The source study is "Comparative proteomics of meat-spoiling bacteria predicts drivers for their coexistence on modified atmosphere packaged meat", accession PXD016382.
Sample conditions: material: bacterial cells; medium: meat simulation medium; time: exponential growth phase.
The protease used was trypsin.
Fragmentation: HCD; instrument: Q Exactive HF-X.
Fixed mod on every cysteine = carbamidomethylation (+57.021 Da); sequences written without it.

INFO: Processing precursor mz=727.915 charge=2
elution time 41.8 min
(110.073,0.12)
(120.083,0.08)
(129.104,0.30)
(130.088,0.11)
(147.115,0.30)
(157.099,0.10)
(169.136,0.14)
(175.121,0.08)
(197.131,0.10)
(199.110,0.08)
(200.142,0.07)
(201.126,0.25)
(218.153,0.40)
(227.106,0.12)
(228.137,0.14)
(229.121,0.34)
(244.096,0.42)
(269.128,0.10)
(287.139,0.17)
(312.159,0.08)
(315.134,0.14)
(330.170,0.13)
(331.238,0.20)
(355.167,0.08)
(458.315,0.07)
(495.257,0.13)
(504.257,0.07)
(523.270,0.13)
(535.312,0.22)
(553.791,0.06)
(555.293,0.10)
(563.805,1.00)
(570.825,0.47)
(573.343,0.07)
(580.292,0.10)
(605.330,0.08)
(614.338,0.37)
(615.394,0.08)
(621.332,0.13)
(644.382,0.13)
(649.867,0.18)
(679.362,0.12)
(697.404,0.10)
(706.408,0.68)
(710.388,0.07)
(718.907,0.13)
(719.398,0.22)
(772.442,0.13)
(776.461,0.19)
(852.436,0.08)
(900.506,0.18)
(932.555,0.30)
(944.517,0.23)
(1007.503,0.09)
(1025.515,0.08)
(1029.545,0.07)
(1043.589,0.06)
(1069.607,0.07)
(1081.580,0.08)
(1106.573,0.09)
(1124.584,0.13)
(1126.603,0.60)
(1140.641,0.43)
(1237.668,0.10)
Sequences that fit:
- (+43.01)-LATGHGVGTTSVIAK - fairly confident
Modified residues: carbamylation on the N-terminus | Cleavages seen: 10 of 14 | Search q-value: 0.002 | Organism: Carnobacterium divergens | Measured neutral mass: 1453.815 Da | Residues the ladder does not order: T3-G4, G8-S11
Fragment ions:
147.115	y1
218.153	y2
331.238	y3
776.461	y8
932.555	y10
1069.607	y11
535.312	y11 2+
649.867	y14 2+
157.099	b1
228.137	b2
523.270	b5
580.292	b6
679.362	b7
1025.515	b11
1124.584	b12
1237.668	b13
130.088	y1-NH3
201.126	y2-NH3
1007.503	b11-H2O
504.257	b11-H2O 2+
1106.573	b12-H2O
553.791	b12-H2O 2+
129.104	a1
200.142	a2
718.907	parent-H2O 2+
719.398	parent-NH3 2+
110.073	immonium H